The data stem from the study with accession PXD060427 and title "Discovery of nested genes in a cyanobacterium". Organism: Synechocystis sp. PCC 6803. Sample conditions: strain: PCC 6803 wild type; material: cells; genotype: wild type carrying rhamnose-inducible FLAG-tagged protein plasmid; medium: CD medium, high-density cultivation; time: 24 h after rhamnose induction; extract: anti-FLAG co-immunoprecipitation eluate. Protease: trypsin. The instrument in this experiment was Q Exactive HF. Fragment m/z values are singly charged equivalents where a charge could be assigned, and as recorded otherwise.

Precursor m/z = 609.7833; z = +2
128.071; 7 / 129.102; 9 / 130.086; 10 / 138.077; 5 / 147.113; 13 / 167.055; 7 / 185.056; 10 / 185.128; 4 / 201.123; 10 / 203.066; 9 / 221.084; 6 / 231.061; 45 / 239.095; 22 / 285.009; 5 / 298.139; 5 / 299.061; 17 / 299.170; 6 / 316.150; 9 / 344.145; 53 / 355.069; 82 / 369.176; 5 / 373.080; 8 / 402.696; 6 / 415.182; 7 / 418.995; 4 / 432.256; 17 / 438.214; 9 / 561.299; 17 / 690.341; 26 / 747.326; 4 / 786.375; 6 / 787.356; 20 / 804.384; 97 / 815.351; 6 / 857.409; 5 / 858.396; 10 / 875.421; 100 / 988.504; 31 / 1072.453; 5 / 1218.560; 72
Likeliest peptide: DDLANEEREK
Certainty: near certain, 99%
Precursor mass error: -0.3 ppm; Matched intensity: 74%; Cleavages seen: 7 of 9; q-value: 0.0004; Species: Synechocystis sp.; Observed mass: 1217.552 Da; Order not fixed by the main ion series: R8-E9
Peak assignments: y1-H2O (129.102); y1-NH3 (130.086); y1 (147.113); int. LA (185.128); a2 (203.066); b2 (231.061); int. LAN (299.170); a3 (316.150); b3 (344.145); y6++ (402.696); b4 (415.182); y3 (432.256); y7++ (438.214); y4 (561.299); y5 (690.341); y6-H2O (786.375); y6-NH3 (787.356); y6 (804.384); y7-H2O (857.409); y7-NH3 (858.396); y7 (875.421); y8 (988.504); b9 (1072.453); parent (1218.560)